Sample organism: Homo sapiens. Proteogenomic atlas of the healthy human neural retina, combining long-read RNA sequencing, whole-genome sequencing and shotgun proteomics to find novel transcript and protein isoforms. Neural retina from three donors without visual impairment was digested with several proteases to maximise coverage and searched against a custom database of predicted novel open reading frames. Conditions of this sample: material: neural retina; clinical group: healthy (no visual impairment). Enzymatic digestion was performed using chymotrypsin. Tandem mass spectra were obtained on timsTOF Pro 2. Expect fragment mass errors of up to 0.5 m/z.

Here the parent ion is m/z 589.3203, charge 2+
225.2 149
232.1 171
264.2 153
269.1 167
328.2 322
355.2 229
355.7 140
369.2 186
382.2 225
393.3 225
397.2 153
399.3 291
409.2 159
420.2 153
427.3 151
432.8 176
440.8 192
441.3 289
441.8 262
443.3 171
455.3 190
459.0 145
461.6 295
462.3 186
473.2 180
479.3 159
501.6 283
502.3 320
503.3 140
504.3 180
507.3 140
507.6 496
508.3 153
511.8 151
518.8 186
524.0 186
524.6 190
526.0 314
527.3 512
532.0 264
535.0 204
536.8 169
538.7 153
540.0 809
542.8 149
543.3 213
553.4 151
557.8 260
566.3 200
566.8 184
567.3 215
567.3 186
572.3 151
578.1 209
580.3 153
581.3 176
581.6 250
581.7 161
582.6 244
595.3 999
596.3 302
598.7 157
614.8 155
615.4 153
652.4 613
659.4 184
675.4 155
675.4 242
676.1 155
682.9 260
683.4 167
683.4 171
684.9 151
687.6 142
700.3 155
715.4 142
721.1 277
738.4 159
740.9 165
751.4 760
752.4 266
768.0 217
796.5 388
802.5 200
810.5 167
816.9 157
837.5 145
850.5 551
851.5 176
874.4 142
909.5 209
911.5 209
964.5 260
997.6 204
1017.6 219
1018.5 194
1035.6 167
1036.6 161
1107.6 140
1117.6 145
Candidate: AAANVVRNISY
Probability: 0.99
PTMs: none; Theoretical neutral mass: 1176.6251 Da; Precursor error: +0.8 ppm; Cleavages seen: 7 of 10; Protein: Proteasome subunit beta type-9 (PSMB9, P28065); Protein's organism: Homo sapiens; Neutral mass: 1176.626 Da; Order not shown by the fragments: R7-N8, S10-Y11
Explained peaks:
269.1 y2
382.2 y3
652.4 y5
751.4 y6
850.5 y7
964.5 y8
1035.6 y9
328.2 b4
427.3 b5
796.5 b8
909.5 b9
479.3 y4-NH3
1017.6 y9-H2O
409.2 b5-H2O
508.3 b6-H2O
580.3 p-H2O^2
752.4 y6 iso1
851.5 y7 iso1